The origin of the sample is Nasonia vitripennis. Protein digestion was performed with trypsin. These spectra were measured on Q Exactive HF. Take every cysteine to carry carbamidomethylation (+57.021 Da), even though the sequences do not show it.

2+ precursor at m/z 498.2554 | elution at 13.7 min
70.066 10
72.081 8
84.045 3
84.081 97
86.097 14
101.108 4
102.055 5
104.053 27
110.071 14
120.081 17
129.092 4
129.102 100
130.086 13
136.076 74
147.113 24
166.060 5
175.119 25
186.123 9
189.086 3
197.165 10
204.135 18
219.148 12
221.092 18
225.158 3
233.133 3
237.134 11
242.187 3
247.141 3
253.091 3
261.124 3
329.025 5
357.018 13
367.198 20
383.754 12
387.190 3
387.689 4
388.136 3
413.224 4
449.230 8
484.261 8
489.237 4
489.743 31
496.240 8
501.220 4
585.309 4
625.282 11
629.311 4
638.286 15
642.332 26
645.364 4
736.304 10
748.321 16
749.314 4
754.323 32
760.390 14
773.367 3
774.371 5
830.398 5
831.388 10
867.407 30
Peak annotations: imm E-H2O 84.045, imm K-NH3 84.081, imm L/I 86.097, a1 101.108, imm E 102.055, y1-H2O 129.102, y1-NH3 130.086, imm Y 136.076, y1 147.113, y2-H2O 186.123, y2 204.135, b2-NH3 225.158, b2 242.187, y3 367.198, b6-H2O 2+ 387.689, internal EEE 388.136, prec-NH3 2+ 489.743, y4 496.240, internal LEEE 501.220, y5 625.282, b5 629.311, y6 754.323, b6-H2O 774.371, b7-H2O 831.388, y7 867.407
ID: KLEEEYGK
Conf.: confident
Mass error: -0.9 ppm | Intensity explained: 61% | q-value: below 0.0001 | Measured neutral mass: 994.496 Da